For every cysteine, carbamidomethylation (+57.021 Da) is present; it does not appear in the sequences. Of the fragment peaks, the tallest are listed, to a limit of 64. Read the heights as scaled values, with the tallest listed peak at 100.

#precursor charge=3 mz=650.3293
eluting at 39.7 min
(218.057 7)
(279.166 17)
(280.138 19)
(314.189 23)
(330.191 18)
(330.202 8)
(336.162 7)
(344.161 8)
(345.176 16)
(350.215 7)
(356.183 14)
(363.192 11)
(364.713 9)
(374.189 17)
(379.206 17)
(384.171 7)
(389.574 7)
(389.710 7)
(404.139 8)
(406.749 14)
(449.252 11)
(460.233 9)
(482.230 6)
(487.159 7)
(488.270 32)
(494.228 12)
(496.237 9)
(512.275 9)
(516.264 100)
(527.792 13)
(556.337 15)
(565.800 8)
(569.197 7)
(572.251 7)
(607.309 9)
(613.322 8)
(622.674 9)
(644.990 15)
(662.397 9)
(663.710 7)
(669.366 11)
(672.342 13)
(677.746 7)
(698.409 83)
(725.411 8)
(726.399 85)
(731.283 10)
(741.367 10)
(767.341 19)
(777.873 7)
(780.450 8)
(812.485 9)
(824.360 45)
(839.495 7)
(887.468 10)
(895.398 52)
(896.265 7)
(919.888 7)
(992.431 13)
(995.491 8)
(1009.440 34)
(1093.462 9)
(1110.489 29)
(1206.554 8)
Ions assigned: 363.19 y3 +ESK; 494.23 y4 +M; 607.31 y5 +L; 767.34 y6 +C; 384.17 y6++; 824.36 y7 +G; 895.40 y8 +A; 1009.44 y9 +N; 1110.49 y10 +T; 280.14 b3 +AAH; 379.21 b4 +V; 516.26 b5 +H; 613.32 b6 +P; 726.40 b7 +I; 839.50 b8 +I; 527.79 b10++ +TN; 345.18 y3-H2O; 992.43 y9-NH3; 1093.46 y10-NH3; 1206.55 y11-NH3; 488.27 a5; 698.41 a7; 218.06 int GC; 374.19 int HVH
Ranking:
  AAHVHPIITNAGCLMESK (0.99)
Elemental formula: C83H137N25O25S2 | Precursor mass error: +0.1 ppm | Order not shown by the fragments: A1-H3, E16-K18

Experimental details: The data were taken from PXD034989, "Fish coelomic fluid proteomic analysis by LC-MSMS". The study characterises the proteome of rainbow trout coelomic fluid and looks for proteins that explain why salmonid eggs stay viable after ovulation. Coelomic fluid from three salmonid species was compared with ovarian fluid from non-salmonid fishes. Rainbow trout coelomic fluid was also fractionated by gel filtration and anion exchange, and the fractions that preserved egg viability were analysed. Cleavage enzyme: trypsin. The mass spectrometer was timsTOF Pro.